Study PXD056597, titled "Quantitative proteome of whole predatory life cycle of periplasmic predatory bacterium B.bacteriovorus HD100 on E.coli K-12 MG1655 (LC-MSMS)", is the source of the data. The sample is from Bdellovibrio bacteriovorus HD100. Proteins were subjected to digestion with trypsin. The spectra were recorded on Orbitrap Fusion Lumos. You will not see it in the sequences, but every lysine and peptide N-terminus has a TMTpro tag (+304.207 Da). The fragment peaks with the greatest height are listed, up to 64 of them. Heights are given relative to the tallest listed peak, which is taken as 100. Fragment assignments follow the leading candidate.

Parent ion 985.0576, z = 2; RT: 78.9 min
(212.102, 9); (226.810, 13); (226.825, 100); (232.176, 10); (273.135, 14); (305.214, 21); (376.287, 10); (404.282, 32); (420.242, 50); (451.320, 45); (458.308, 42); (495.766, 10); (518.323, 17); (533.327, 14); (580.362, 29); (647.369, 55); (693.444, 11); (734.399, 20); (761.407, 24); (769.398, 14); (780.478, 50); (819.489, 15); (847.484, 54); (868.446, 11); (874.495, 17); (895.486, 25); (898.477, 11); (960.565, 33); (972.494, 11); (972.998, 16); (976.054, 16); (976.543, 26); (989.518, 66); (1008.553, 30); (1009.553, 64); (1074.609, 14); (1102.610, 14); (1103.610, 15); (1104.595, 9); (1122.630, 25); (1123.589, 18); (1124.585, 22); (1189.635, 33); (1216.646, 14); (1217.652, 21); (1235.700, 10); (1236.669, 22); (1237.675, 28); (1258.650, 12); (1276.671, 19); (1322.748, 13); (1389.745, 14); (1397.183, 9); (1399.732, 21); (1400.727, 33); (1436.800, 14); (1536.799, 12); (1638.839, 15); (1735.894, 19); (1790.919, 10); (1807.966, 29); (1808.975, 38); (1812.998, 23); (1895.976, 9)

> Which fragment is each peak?
451.320 y1
580.362 y2
693.444 y3
780.478 y4
1009.553 y6
1122.630 y7
1322.748 y9
1436.800 y10
420.242 b1
533.327 b2
647.369 b3
734.399 b4
847.484 b5
960.565 b6
1074.609 b7
1189.635 b8
1276.671 b9
1389.745 b10
1258.650 b9-H2O
819.489 a5
976.054 p-H2O++
976.543 p-NH3++
305.214 cleaved tag

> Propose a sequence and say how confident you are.
* DINSLINDSIEK	almost certain, 99%
Likely co-fragmented peptide: VNENLDINPTHYLDINHADIVAR, 3+, precursor 984.18. Ions: y4 458.308, b2 518.323, b4 761.407, b5 874.495, b6 989.518, y9 1008.553, b7 1102.610, y10 1123.589, b8 1216.646, y11 1236.669, y12 1399.732, y13 1536.799